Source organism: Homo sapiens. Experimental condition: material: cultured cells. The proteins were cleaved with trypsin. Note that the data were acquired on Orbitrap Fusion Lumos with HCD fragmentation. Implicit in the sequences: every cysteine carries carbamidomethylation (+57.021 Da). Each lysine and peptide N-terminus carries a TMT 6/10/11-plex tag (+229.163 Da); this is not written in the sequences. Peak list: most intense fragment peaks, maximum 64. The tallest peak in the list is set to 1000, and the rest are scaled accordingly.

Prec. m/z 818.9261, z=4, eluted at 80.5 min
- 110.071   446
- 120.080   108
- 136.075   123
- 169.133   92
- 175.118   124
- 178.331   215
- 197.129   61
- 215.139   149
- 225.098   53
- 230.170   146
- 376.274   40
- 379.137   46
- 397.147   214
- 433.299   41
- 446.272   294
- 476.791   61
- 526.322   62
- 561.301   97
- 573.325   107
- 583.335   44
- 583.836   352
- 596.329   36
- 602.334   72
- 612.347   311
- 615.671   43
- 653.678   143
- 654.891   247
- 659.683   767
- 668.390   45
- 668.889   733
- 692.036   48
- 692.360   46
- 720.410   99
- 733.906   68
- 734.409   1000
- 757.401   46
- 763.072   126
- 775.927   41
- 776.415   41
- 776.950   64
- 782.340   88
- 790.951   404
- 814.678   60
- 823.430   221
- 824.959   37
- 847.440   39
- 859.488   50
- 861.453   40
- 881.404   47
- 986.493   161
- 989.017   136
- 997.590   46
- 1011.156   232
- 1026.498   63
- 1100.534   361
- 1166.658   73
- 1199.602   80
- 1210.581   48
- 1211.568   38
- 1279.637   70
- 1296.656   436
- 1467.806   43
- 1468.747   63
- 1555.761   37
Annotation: 175.12 = y(1)+ +R, 446.27 = y(4)+ +TAV, 561.30 = y(5)+ +D, 823.43 = y(7)+ +YV, 986.49 = y(8)+ +Y, 1100.53 = y(9)+ +N, 1199.60 = y(10)+ +V, 1296.66 = y(11)+ +P, 476.79 = b(4)++, 526.32 = b(5)++ +V, 1166.66 = b(6)+ +D, 583.84 = b(6)++, 612.35 = b(7)++ +G, 668.89 = b(8)++ +L, 1467.81 = b(9)+ +M, 734.41 = b(9)++, 790.95 = b(10)++ +I, 859.49 = b(11)++ +H, 573.33 = b(11)+++, 602.33 = b(12)+++ +S, 989.02 = b(14)++ +GD, 659.68 = b(14)+++, 692.04 = b(15)+++ +P, 763.07 = b(17)+++ +VN, 1279.64 = y(11)-NH3+, 814.68 = prec-NH3++++, 169.13 = int. PV-CO, 197.13 = int. PV, 225.10 = int. HS, 397.15 = int. HSGD, 110.07 = Imm-H, 120.08 = Imm-F, 136.08 = Imm-Y, 230.17 = tag ion
Assignment: SMKFVDGLMIHSGDPVNYYVDTAVR, probability 99%
Modified residues: only the fixed ones | Cleavages seen: 17 of 24 | From protein: Small ribosomal subunit protein uS3 (RPS3, P23396) | Position in protein: 149-173 | Organism: Homo sapiens | Observed mass: 3271.675 Da